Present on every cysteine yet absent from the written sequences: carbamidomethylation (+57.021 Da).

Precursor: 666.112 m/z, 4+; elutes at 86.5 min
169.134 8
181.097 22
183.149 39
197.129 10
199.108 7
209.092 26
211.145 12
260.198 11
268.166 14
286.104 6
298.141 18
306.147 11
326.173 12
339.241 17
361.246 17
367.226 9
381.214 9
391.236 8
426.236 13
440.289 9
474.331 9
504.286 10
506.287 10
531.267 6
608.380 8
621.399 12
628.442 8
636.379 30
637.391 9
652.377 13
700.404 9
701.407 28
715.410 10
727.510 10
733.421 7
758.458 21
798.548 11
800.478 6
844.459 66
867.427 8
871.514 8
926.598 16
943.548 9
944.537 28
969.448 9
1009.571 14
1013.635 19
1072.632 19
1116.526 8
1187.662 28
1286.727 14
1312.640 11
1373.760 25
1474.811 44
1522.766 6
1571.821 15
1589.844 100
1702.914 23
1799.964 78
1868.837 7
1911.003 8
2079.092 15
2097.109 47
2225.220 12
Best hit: EPPLKPAEPIDTSVDKWHFITLK 0.99
Calculated monoisotopic mass: 2660.4214 Da; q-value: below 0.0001; Protein match: Inorganic pyrophosphatase (g.23626, A0A1B6EPR7); Order not fixed by the main ion series: E1-L4, P6-A7, L22-K23
Annotated peaks:
260.198	y2
361.246	y3
474.331	y4
621.399	y5
758.458	y6
944.537	y7
1072.632	y8
1187.662	y9
1286.727	y10
1373.760	y11
1474.811	y12
1589.844	y13
1702.914	y14
1799.964	y15
2097.109	y18
2225.220	y19
733.421	b7
1911.003	y16-H2O
2079.092	y18-H2O
209.092	b2-H2O
306.147	b3-H2O
715.410	b7-H2O
844.459	b8-H2O
199.108	a2
183.149	internal PL-CO
211.145	internal PL
298.141	internal PAE
326.173	internal PID
339.241	internal PLK
426.236	internal KPAE

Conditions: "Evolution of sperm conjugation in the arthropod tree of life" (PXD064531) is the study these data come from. The sample: organism: Cuerna striata; material: spermatostyles (pooled from several males); extract: SDS-PAGE gel slice, in-gel tryptic digest; fraction: gel slice 4. Digestion: trypsin. Spectrometer: Orbitrap Fusion Lumos.